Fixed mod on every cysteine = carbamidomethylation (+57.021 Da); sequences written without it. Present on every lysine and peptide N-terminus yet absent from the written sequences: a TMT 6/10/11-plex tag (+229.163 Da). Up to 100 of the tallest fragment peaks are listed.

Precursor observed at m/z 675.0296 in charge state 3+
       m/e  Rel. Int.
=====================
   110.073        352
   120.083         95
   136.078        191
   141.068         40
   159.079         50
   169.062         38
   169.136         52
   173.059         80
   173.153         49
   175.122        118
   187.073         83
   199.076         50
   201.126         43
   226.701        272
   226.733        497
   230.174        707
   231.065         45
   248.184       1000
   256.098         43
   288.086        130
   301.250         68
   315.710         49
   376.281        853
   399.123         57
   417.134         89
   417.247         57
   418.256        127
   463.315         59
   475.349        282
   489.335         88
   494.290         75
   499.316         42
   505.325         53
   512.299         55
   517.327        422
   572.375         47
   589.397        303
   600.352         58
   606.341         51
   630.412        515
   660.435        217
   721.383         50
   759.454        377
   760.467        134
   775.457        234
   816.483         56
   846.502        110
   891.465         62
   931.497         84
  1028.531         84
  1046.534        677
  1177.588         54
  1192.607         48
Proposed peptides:
* TSVLEGDDMADANVK - confident, 99%
Modifications: only the fixed ones; Precursor error: +16.0 ppm; Share of listed intensity explained: 63%; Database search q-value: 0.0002; Source protein: ABC transporter F family member 4 (ABCF4, Q9M1H3); Protein positions: 147-161; Taxon: Arabidopsis thaliana; Measured neutral mass: 2022.067 Da
Fragment annotation:
y1: 376.281
y2: 475.349
y3: 589.397
y4: 660.435
y5: 775.457
y6: 846.502
b2: 418.256
b3: 517.327
b4: 630.412
b5: 759.454
b6: 816.483
b7: 931.497
b8: 1046.534
b9: 1177.588
y3-NH3: 572.375
b3-H2O: 499.316
b8-H2O: 1028.531
a3: 489.335
int. EG-CO: 159.079
int. EG-H2O: 169.062
int. GD: 173.059
int. EG: 187.073
int. DD: 231.065
int. GDD: 288.086
int. EGDD: 417.134
tag ion: 230.174
b5 M+1: 760.467

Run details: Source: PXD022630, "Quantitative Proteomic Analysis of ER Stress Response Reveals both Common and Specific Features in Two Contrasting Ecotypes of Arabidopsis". Species: Arabidopsis thaliana. Conditions of this sample: material: whole seedlings. Protein cleavage by trypsin. Note that the data were acquired on Q Exactive with HCD fragmentation.